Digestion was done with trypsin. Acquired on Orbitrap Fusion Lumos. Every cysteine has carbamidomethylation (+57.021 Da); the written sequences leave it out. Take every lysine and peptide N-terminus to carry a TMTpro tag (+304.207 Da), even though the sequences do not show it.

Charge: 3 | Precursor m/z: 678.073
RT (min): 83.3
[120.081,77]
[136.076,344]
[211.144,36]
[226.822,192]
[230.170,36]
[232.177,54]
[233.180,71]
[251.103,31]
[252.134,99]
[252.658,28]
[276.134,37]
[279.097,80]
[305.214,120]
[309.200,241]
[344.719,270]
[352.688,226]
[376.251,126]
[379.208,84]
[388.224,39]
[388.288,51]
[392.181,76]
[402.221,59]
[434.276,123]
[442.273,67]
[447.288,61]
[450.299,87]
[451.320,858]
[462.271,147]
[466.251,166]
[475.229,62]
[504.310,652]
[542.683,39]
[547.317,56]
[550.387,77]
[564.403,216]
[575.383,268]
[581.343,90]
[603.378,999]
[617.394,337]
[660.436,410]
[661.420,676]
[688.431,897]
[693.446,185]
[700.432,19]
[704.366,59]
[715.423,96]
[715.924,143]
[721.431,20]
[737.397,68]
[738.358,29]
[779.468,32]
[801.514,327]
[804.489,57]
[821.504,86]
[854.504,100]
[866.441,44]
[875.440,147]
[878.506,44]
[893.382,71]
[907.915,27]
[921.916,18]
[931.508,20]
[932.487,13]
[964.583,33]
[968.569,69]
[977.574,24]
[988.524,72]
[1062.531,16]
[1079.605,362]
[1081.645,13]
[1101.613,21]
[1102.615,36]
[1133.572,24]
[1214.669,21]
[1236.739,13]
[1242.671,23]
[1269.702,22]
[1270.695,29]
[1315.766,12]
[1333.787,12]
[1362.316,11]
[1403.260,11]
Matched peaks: 451.320 -> y1 +K, 564.403 -> y2 +L, 693.446 -> y3 +E, 821.504 -> y4 +Q, 968.569 -> y5 +F, 715.423 -> y10^2, 376.251 -> b1 +A, 447.288 -> b2 +A, 504.310 -> b3 +G, 603.378 -> b4 +V, 700.432 -> b5 +P, 854.504 -> b7 +PG, 581.343 -> y7-NH3^2, 1315.766 -> y9-NH3, 779.468 -> b6-H2O, 575.383 -> a4, 252.134 -> int. PPG, 462.271 -> int. PPGPL, 120.081 -> imm. F, 305.214 -> whole tag, 715.924 -> y10^2 isotope
Leading candidate: AAGVPPGPLFQELK
Posterior probability: 99%
Next best: none close
Modified residues: only the fixed ones; Formula: C83[13C]14H156N18[15N]4O24; Backbone bonds with an ion: 11 of 13; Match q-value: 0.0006
Looks chimeric with: HFDVQLLGGMVLNER (3+, m/z 678.04): 704.366 -> b3, 875.440 -> y8, 988.524 -> y9, 1101.613 -> y10